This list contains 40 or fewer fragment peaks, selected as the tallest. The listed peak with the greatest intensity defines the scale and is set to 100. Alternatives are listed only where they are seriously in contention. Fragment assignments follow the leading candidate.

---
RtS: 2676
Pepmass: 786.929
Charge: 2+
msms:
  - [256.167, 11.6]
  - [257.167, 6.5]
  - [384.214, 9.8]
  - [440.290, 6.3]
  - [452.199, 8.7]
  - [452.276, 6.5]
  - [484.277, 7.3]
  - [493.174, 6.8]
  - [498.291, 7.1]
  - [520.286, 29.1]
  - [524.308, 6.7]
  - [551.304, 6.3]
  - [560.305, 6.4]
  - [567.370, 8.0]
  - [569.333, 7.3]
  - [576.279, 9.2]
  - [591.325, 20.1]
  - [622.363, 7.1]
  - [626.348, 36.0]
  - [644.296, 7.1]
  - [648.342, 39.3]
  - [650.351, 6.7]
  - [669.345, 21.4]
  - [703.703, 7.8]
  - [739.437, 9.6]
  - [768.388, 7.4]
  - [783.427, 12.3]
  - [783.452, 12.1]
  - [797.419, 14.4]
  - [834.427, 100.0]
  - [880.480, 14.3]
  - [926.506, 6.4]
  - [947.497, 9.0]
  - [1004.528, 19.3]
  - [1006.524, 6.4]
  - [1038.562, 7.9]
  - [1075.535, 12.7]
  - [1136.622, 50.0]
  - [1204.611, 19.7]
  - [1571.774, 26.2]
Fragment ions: {"y4": 520.286, "y5 +A": 591.325, "y6 +G": 648.342, "y7 +W": 834.427, "y8 +L": 947.497, "y9 +G": 1004.528, "y11 +EA": 1204.611, "b3 +AAL": 256.167, "b5 +LE": 498.291, "b6 +A": 569.333, "b7 +G": 626.348, "b8 +L": 739.437, "y12-H2O++": 650.351}
Candidates:
- AALLEAGLWGAPTFR | firm
PTMs: none; Cleavages seen: 9 of 14; Protein's organism: Caulobacter vibrioides; Observed mass: 1571.843 Da

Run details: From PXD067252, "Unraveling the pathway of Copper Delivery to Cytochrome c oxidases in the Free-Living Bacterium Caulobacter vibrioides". The sample was sourced from Caulobacter vibrioides NA1000. enzyme=trypsin. Instrument used: timsTOF Pro.